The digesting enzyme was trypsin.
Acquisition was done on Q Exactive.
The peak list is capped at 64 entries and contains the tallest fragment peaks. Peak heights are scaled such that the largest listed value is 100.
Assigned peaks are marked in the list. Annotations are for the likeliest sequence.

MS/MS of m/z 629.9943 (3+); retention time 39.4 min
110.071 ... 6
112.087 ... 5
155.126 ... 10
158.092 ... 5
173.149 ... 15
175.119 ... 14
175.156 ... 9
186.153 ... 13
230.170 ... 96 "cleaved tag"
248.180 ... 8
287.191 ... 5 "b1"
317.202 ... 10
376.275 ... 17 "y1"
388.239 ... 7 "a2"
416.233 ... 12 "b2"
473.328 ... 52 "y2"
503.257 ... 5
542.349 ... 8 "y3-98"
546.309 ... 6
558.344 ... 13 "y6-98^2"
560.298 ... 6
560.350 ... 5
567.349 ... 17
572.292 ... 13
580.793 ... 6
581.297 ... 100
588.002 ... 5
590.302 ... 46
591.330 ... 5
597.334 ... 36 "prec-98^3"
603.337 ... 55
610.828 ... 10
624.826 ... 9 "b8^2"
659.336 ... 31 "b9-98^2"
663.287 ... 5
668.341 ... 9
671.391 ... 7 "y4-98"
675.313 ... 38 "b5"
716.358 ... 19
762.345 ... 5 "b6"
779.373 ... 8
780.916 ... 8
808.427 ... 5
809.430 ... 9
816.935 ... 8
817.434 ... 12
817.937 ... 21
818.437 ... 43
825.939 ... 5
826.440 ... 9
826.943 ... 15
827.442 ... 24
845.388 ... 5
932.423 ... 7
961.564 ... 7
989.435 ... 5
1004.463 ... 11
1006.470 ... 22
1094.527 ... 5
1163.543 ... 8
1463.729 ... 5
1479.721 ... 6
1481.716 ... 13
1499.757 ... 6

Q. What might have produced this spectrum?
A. (tmt)-GEGSDSK(tmt)ES(ph)PK(tmt) (prob. 0.99)